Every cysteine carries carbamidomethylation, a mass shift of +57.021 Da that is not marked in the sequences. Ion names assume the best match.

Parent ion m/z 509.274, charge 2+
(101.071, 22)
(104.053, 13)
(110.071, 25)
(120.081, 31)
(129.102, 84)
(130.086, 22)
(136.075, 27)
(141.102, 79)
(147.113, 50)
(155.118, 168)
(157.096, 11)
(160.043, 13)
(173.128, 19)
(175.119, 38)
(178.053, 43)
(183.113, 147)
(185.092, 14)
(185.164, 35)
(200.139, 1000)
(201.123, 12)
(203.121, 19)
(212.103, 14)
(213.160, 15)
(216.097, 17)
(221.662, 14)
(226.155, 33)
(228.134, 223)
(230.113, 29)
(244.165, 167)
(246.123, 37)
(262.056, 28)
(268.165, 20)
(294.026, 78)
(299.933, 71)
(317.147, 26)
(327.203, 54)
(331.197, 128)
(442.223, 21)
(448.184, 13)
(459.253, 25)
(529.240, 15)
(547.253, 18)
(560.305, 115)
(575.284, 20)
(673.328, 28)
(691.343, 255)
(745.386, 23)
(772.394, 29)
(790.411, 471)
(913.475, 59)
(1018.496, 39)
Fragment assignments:
147.113,y1 +K
244.165,y2 +P
331.197,y3 +S
459.253,y4 +Q
560.305,y5 +T
691.343,y6 +M
790.411,y7 +V
228.134,b2 +NI
327.203,b3 +V
129.102,y1-H2O
130.086,y1-NH3
226.155,y2-H2O
673.328,y6-H2O
772.394,y7-H2O
200.139,a2
157.096,int SP-CO
185.092,int SP
185.164,int IV-CO
212.103,int TQ-H2O
213.160,int IV
216.097,int QS
230.113,int TQ
317.147,int TQS
448.184,int MTQS
101.071,Imm-Q
104.053,Imm-M
Possible identities: {"NIVMTQSPK": 0.99}
Mods: none; Explained intensity: 73%; Bond coverage: 7 of 8; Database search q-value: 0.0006; Precursor neutral mass: 1016.533 Da; Specificity: one end was not made by the enzyme; Order not shown by the fragments: N1-I2

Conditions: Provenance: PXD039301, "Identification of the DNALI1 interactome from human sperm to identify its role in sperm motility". The biological source of the sample is Homo sapiens. The study asks which proteins interact with the inner dynein arm light intermediate chain DNALI1 in human sperm, to explain its role in sperm motility and asthenospermia. DNALI1 was immunoprecipitated from sperm of fertile men and compared with IgG control pull-downs, in triplicate. The sample: material: sperm; treatment: IgG control immunoprecipitation; extract: immunoprecipitate, in-gel digest. Proteolytic enzyme: trypsin. These spectra were measured on Orbitrap Fusion. Charge deconvolution was applied to those fragments whose charge was readable.